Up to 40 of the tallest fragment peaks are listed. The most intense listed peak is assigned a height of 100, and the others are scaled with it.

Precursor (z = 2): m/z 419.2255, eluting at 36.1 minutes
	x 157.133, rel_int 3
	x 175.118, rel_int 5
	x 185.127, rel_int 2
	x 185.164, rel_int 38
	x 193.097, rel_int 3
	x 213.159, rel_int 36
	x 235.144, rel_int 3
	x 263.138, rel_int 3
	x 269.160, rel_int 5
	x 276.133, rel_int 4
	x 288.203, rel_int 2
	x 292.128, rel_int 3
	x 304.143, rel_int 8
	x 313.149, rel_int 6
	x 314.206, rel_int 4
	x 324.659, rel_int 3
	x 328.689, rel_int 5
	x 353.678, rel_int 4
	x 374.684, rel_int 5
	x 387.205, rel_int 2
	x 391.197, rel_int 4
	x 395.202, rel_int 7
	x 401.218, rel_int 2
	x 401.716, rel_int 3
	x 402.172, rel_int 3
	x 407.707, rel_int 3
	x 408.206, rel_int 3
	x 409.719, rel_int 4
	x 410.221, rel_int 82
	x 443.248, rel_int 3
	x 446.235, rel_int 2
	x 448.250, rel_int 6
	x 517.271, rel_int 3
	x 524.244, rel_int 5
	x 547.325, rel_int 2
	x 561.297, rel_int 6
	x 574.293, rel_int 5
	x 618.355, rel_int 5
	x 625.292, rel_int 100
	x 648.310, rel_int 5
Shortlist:
  LVTEGYR (prob. 0.80)
Neutral mass: 836.436 Da
Peak identities:
	x 157.133, rel_int 3, id ?
	x 175.118, rel_int 5, id y1
	x 185.127, rel_int 2, id ?
	x 185.164, rel_int 38, id a2
	x 193.097, rel_int 3, id ?
	x 213.159, rel_int 36, id b2
	x 235.144, rel_int 3, id ?
	x 263.138, rel_int 3, id ?
	x 269.160, rel_int 5, id ?
	x 276.133, rel_int 4, id ?
	x 288.203, rel_int 2, id ?
	x 292.128, rel_int 3, id ?
	x 304.143, rel_int 8, id y5-H2O++
	x 313.149, rel_int 6, id y5++
	x 314.206, rel_int 4, id b3
	x 324.659, rel_int 3, id ?
	x 328.689, rel_int 5, id ?
	x 353.678, rel_int 4, id y6-H2O++
	x 374.684, rel_int 5, id ?
	x 387.205, rel_int 2, id ?
	x 391.197, rel_int 4, id ?
	x 395.202, rel_int 7, id y3
	x 401.218, rel_int 2, id ?
	x 401.716, rel_int 3, id ?
	x 402.172, rel_int 3, id ?
	x 407.707, rel_int 3, id ?
	x 408.206, rel_int 3, id ?
	x 409.719, rel_int 4, id ?
	x 410.221, rel_int 82, id precursor-H2O++
	x 443.248, rel_int 3, id b4
	x 446.235, rel_int 2, id ?
	x 448.250, rel_int 6, id ?
	x 517.271, rel_int 3, id ?
	x 524.244, rel_int 5, id y4
	x 547.325, rel_int 2, id ?
	x 561.297, rel_int 6, id ?
	x 574.293, rel_int 5, id ?
	x 618.355, rel_int 5, id ?
	x 625.292, rel_int 100, id y5
	x 648.310, rel_int 5, id ?

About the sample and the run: Protease for the digest: trypsin. MS/MS on LTQ Orbitrap Velos, fragmentation by CID.